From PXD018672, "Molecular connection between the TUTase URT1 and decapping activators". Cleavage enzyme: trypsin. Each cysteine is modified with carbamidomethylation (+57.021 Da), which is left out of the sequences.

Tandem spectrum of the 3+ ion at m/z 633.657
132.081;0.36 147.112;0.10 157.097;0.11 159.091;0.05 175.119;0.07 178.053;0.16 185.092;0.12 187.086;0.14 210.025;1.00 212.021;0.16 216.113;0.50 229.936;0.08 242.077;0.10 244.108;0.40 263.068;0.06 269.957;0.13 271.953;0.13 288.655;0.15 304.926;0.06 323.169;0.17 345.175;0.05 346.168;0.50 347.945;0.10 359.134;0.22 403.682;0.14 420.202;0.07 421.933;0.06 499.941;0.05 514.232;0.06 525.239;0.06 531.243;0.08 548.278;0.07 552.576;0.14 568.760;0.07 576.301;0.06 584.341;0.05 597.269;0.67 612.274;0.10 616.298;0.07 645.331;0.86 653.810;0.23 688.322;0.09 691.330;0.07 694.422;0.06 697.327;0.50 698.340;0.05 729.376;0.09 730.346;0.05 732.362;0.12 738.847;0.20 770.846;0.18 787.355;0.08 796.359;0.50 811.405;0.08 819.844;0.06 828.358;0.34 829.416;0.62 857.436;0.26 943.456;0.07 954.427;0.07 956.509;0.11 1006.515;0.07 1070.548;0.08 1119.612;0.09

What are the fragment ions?
m/z 175.119: y1 +R
m/z 548.278: y5
m/z 645.331: y6 +P
m/z 323.169: y6 2+
m/z 732.362: y7 +S
m/z 829.416: y8 +P
m/z 943.456: y9 +N
m/z 616.298: b6
m/z 729.376: b7 +L
m/z 857.436: b8 +Q
m/z 956.509: b9 +V
m/z 1070.548: b10 +N
m/z 811.405: y8-H2O
m/z 242.077: b3-H2O

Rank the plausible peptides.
{"GSDIKDLQVNPSPSAQSR": "99%"}

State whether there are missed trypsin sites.
Total missed: 1 (after K5).

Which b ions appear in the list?
b6, b7, b8, b9 and b10.